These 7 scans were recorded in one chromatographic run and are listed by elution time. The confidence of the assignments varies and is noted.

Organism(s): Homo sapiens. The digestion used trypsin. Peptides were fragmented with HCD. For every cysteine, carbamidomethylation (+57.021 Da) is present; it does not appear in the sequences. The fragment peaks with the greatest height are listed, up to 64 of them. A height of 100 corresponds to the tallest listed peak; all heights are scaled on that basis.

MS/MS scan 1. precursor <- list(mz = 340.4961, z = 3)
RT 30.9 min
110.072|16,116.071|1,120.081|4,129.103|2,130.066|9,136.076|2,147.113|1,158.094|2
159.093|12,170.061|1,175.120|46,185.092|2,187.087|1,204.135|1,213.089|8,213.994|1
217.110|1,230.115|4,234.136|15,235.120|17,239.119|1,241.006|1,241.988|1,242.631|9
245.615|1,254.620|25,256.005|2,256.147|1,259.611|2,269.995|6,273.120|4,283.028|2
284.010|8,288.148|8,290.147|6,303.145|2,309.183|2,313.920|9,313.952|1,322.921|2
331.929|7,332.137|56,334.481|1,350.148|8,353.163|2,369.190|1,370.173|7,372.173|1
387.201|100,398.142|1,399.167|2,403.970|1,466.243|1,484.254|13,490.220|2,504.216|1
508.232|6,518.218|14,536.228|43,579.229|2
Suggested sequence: HPDWPPDR (very high)
Modified residues: none
Error: +4.3 ppm
Cleavages seen: 6 of 7
From protein: Hyaluronidase-2 (HYAL2, Q12891)
Stretches of unproven order: H1-P2
Peak assignments: 175.12 y1, 290.15 y2, 387.20 y3, 484.25 y4, 242.63 y4^2+, 235.12 b2, 350.15 b3, 536.23 b4, 158.09 y1-NH3, 273.12 y2-NH3, 369.19 y3-H2O, 370.17 y3-NH3, 466.24 y4-H2O, 217.11 b2-H2O, 332.14 b3-H2O, 518.22 b4-H2O, 259.61 b4-H2O^2+, 508.23 a4, 185.09 int. PD-CO, 213.09 int. PD, 399.17 int. PDW, 110.07 imm(H), 159.09 imm(W)

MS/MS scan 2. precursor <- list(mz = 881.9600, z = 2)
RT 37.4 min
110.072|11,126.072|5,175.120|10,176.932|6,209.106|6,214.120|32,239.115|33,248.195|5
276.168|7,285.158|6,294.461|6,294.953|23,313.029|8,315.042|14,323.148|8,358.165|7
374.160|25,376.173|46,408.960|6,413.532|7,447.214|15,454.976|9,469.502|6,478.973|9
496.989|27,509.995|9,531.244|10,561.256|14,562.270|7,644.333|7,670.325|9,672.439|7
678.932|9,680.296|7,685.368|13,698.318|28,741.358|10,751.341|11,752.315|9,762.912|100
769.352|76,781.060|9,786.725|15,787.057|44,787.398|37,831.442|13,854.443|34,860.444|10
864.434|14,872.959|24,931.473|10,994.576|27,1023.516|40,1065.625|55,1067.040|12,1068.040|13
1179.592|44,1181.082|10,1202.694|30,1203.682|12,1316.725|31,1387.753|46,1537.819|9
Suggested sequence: THHANHALPVYVFTR (high)
Modified residues: none
Error: -0.5 ppm
Cleavages seen: 10 of 14
From protein: Hyaluronidase-2 (HYAL2, Q12891)
Stretches of unproven order: L8-V10, Y11-F13
Peak assignments: 175.12 y1, 276.17 y2, 685.37 y5, 994.58 y8, 1065.63 y9, 1316.73 y11, 1387.75 y12, 762.91 y13^2+, 831.44 y14^2+, 239.12 b2, 376.17 b3, 447.21 b4, 561.26 b5, 698.32 b6, 769.35 b7, 358.17 b3-H2O, 680.30 b6-H2O, 751.34 b7-H2O, 864.43 b8-H2O, 670.33 a6, 741.36 a7, 872.96 p-H2O^2+, 209.11 int. HA, 323.15 int. HAN, 110.07 imm(H)

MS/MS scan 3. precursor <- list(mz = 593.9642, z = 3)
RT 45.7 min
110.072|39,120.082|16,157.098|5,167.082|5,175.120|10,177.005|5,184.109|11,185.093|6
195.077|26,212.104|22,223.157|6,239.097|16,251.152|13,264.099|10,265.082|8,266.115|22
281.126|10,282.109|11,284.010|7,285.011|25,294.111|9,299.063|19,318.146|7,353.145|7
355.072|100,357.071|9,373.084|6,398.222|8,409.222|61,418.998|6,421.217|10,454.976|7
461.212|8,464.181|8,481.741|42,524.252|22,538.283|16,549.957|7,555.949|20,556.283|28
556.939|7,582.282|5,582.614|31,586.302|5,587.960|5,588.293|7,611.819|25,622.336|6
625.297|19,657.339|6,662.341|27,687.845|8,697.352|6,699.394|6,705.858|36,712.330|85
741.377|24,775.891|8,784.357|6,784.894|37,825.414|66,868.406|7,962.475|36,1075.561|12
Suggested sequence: NPSASTFLHLSTN(deam)SFR (very high)
Modified residues: deamidation on N13
Error: +6.7 ppm
Cleavages seen: 14 of 15
From protein: Hyaluronidase-2 (HYAL2, Q12891)
Stretches of unproven order: S14-F15
Peak assignments: 175.12 y1, 409.22 y3, 524.25 y4, 625.30 y5, 712.33 y6, 825.41 y7, 962.48 y8, 481.74 y8^2+, 1075.56 y9, 538.28 y9^2+, 611.82 y10^2+, 662.34 y11^2+, 705.86 y12^2+, 741.38 y13^2+, 784.89 y14^2+, 555.95 y15^3+, 212.10 b2, 697.35 y12-NH3^2+, 775.89 y14-H2O^2+, 195.08 b2-NH3, 281.13 b3-H2O, 282.11 b3-NH3, 353.15 b4-NH3, 184.11 a2, 587.96 p-H2O^3+, 588.29 p-NH3^3+, 157.10 int. PS-CO, 167.08 int. PS-H2O, 185.09 int. PS, 223.16 int. LH-CO, 251.15 int. LH, 398.22 int. FLH, 110.07 imm(H), 120.08 imm(F), 556.28 y15^3+ iso1

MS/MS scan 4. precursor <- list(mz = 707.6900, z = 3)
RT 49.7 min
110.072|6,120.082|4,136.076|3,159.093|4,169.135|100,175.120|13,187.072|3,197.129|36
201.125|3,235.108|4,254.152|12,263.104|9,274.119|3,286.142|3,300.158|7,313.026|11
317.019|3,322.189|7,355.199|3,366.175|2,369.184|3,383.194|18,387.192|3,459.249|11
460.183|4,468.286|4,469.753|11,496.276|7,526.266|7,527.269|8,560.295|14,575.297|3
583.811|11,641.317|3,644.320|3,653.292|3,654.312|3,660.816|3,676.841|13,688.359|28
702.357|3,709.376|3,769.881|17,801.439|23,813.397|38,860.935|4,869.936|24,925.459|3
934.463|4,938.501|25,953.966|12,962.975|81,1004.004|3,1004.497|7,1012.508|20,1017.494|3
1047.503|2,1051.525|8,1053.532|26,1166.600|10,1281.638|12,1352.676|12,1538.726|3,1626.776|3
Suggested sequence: PVGELSWADIDHLQTHFR (very high)
Modified residues: none
Error: +2.0 ppm
Cleavages seen: 17 of 17
From protein: Hyaluronidase-2 (HYAL2, Q12891)
Stretches of unproven order: none
Peak assignments: 175.12 y1, 322.19 y2, 459.25 y3, 560.30 y4, 688.36 y5, 801.44 y6, 938.50 y7, 469.75 y7^2+, 1053.53 y8, 527.27 y8^2+, 1166.60 y9, 583.81 y9^2+, 1281.64 y10, 641.32 y10^2+, 1352.68 y11, 676.84 y11^2+, 769.88 y12^2+, 813.40 y13^2+, 869.94 y14^2+, 934.46 y15^2+, 962.98 y16^2+, 1012.51 y17^2+, 197.13 b2, 254.15 b3, 383.19 b4, 496.28 b5, 660.82 b12^2+, 575.30 y9-NH3^2+, 860.94 y14-H2O^2+, 925.46 y15-H2O^2+, 953.97 y16-H2O^2+, 1004.00 y17-NH3^2+, 169.14 a2, 355.20 a4, 468.29 a5, 187.07 int. GE, 201.13 int. LS, 274.12 int. SW, 286.14 int. VGE, 300.16 int. GEL, 366.18 int. IDH, 387.19 int. GELS, 460.18 int. SWAD, 110.07 imm(H), 120.08 imm(F), 159.09 imm(W)

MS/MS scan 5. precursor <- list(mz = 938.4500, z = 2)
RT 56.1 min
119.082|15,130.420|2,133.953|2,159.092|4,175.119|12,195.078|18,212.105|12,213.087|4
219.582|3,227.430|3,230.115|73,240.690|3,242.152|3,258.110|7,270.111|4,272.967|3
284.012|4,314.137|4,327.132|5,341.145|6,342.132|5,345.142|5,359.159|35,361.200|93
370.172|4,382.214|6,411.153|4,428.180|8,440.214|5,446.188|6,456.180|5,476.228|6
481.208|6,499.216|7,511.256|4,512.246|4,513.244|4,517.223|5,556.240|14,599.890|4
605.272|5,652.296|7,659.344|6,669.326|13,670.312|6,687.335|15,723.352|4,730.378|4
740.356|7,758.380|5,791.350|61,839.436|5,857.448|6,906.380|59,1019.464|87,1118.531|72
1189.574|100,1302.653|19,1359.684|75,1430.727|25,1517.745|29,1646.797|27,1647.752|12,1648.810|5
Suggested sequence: TQESAGLAVIDWEDWR (very high)
Modified residues: none
Error: +3.0 ppm
Cleavages seen: 14 of 15
From protein: Hyaluronidase-2 (HYAL2, Q12891)
Stretches of unproven order: T1-Q2
Peak assignments: 175.12 y1, 361.20 y2, 476.23 y3, 605.27 y4, 791.35 y5, 906.38 y6, 1019.46 y7, 1118.53 y8, 1189.57 y9, 1302.65 y10, 1359.68 y11, 1430.73 y12, 1517.75 y13, 1646.80 y14, 230.12 b2, 359.16 b3, 446.19 b4, 517.22 b5, 687.34 b7, 758.38 b8, 857.45 b9, 212.11 b2-H2O, 213.09 b2-NH3, 341.15 b3-H2O, 342.13 b3-NH3, 428.18 b4-H2O, 499.22 b5-H2O, 556.24 b6-H2O, 669.33 b7-H2O, 670.31 b7-NH3, 740.36 b8-H2O, 839.44 b9-H2O, 659.34 a7, 730.38 a8, 242.15 int. AGL, 258.11 int. QE, 327.13 int. QES-H2O, 345.14 int. QES, 159.09 imm(W)

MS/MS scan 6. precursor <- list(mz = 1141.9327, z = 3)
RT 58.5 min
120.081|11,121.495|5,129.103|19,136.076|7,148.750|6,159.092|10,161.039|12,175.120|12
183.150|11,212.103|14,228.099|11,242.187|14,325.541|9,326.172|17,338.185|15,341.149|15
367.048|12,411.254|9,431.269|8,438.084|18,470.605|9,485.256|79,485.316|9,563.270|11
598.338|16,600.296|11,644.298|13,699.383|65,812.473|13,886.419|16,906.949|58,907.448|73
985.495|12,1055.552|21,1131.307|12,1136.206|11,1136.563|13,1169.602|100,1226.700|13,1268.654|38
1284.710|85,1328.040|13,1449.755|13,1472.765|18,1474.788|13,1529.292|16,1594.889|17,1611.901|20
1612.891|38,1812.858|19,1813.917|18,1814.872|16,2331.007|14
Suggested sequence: LKVPLDLNAFDVQASPNEGFVNQN(deam)ITIFYR (low) or LKVPLDLNAFDVQASPNEGFVNQ(deam)NITIFYR (very low)
From protein: Hyaluronidase-2 (HYAL2, Q12891)
Peak assignments, taking the likeliest candidate: 175.12 y1, 338.19 y2, 485.26 y3, 598.34 y4, 699.38 y5, 812.47 y6, 1055.55 y8, 1169.60 y9, 1268.65 y10, 1472.77 y12, 1812.86 y15, 906.95 y15^2+, 242.19 b2, 1226.70 b11, 1611.90 b15, 1594.89 b15-NH3, 212.10 int. PN, 326.17 int. PLD, 341.15 int. PNE, 120.08 imm(F), 136.08 imm(Y), 907.45 y15^2+ iso1, 1612.89 b15 iso1

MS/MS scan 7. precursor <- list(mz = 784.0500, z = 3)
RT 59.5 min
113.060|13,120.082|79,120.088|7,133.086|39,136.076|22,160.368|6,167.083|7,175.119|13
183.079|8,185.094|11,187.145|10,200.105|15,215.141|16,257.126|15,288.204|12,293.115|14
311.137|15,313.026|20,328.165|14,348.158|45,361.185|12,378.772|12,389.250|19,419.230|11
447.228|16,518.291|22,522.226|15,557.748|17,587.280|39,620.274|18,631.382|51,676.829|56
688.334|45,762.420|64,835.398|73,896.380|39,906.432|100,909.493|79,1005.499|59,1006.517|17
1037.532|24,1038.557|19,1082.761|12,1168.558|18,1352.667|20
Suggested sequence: QAQYEFEFAAQQFMLETLR (very high)
Modified residues: none
Error: +7.7 ppm
Cleavages seen: 12 of 18
From protein: Hyaluronidase-2 (HYAL2, Q12891)
Stretches of unproven order: Q1-A2, Y4-E5, F6-E7, F8-Q11
Peak assignments: 175.12 y1, 288.20 y2, 389.25 y3, 518.29 y4, 631.38 y5, 762.42 y6, 909.49 y7, 1037.53 y8, 200.11 b2, 328.17 b3, 620.27 b5, 896.38 b7, 183.08 b2-NH3, 311.14 b3-NH3, 187.15 int. TL-CO, 215.14 int. TL, 257.13 int. QQ, 293.12 int. YE, 348.16 int. EFA, 120.08 imm(F), 136.08 imm(Y)